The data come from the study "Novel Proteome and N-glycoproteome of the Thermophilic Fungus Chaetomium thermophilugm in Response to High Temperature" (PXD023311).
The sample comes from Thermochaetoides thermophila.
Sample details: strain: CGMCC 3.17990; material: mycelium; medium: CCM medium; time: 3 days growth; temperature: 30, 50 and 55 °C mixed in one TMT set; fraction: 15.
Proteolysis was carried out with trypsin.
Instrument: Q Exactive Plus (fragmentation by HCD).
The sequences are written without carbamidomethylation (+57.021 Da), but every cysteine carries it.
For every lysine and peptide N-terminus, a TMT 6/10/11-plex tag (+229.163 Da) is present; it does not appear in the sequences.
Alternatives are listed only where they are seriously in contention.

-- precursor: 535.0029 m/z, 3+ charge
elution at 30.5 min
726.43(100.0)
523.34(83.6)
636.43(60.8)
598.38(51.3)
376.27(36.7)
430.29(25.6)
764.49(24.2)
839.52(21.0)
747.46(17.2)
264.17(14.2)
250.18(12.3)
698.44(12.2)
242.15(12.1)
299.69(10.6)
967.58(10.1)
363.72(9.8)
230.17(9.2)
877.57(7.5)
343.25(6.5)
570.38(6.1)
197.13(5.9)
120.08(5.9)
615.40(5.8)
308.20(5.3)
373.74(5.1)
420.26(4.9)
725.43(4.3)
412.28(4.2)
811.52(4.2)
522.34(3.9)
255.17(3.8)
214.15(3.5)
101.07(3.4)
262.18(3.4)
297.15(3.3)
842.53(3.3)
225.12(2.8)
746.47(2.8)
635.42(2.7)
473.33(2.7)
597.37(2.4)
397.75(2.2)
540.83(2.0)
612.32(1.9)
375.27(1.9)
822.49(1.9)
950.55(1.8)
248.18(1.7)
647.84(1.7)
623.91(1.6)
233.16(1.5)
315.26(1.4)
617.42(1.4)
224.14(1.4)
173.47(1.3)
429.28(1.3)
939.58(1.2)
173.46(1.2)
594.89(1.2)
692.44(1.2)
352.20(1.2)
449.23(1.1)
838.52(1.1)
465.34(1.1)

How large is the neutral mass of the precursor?
M = (m/z − 1.00728) × 3 = 1601.987 Da.

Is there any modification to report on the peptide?
None to report.

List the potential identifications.
1) LSPAQLQLFK: 0.99

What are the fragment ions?
y1 +K 376.27, y2 +F 523.34, y2++ 262.18, y3 +L 636.43, y4 +Q 764.49, y5 +L 877.57, b1 +L 343.25, b2 +S 430.29, b4 +PA 598.38, b5 +Q 726.43, b6 +L 839.52, b7 +Q 967.58, y4-H2O 746.47, y4-NH3 747.46, b2-H2O 412.28, b6-NH3 822.49, b7-NH3 950.55, a1 315.26, a4 570.38, a5 698.44, a6 811.52, a7 939.58, QL-CO internal 214.15, QL internal 242.15, PAQ internal 297.15, immonium Q 101.07, immonium F 120.08, whole tag 230.17

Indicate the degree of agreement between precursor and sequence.
Computed m/z 535.0043, giving -2.6 ppm error.